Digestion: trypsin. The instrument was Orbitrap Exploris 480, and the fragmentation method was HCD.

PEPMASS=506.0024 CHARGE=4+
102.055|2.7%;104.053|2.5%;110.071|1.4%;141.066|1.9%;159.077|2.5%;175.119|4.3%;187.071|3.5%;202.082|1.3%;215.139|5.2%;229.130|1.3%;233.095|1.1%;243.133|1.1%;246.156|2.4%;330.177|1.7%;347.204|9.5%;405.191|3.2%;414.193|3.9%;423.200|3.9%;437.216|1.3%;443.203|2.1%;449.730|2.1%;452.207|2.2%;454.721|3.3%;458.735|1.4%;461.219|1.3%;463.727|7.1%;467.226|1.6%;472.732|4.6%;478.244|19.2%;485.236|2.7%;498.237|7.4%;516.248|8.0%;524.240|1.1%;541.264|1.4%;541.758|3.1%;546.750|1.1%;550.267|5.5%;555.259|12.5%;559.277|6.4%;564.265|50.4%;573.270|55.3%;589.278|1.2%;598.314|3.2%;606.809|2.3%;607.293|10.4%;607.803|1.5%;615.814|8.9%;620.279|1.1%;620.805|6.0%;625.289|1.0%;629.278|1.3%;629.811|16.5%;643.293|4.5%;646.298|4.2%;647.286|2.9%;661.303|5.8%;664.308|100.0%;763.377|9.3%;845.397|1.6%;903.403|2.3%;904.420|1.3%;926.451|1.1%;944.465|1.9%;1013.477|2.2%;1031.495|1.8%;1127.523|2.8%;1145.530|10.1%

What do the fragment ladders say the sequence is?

A neutral mass of 2019.980 Da follows from the precursor at m/z 506.0024 with charge 4+.

Here is the y series, read from the C-terminus and starting from water plus a proton (19.018):
y1 175.119: +156.101 = R
y2 246.156: +71.037 = A
y3 347.204: +101.048 = T
y4 478.244: +131.040 = M
y5 607.293: +129.049 = E
y6 664.308: +57.015 = G
y7 763.377: +99.069 = V
Remainder from the last y ion to MH+: 1257.61 = a gap, left open

b series, N-terminal residue first, counted from a proton (1.007):
b2 243.133: +242.126 = a gap that fits E + L/I, or K + N (order open)
b4 437.216: +194.083 = a gap that fits G + H (order open)
b5 524.240: +87.024 = S
b6 661.303: +137.063 = H
b8 845.397: +184.094 = a gap that fits P + S (order open)
b9 944.465: +99.068 = V
b10 1031.495: +87.030 = S
b11 1145.530: +114.035 = N

Joining the ladders at b 1145.530 and y 763.377: 113.09 = L/I

Partial sequence: {242.126}{194.083}SH{184.094}VSNLVGEMTAR. L = Leu or Ile.

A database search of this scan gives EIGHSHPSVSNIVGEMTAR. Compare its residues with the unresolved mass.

The gap of 242.126 is EI, calculated 242.127.
The gap of 194.083 is GH, calculated 194.080.
The gap of 184.094 is PS, calculated 184.085.
Whole peptide: calculated 2019.980 Da, measured 2019.980.

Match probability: 0.99
Peak assignments:
- 664.308: y6
- 573.270: b11²⁺
- 564.265: b11-H2O²⁺
- 478.244: y4
- 629.811: b12²⁺
- 607.293: y5
- 1145.530: b11
- 347.204: y3
- 763.377: y7
- 516.248: b10²⁺
- 463.727: b9-H2O²⁺
- 620.805: b12-H2O²⁺
- 661.303: b6
- 215.139: a2
- 472.732: b9²⁺
- 643.293: b6-H2O
- 175.119: y1
- 646.298: y6-H2O
- 414.193: b8-H2O²⁺
- 423.200: b8²⁺
- 187.071: internal GE
- 647.286: y6-NH3
- 1127.523: b11-H2O
- 102.055: a1
- 485.236: internal PSVSN
- 159.077: internal GE-CO
- 104.053: imm(M)
- 246.156: y2
- 1013.477: b10-H2O
- 944.465: b9
- 1031.495: b10
- 330.177: y3-NH3
- 845.397: b8
- 110.071: imm(H)
- 202.082: internal SN
- 229.130: y2-NH3
- 437.216: b4
- 461.219: y4-NH3
- 589.278: y5-H2O
- 243.133: b2
- 524.240: b5
- 926.451: b9-H2O
- 233.095: internal MT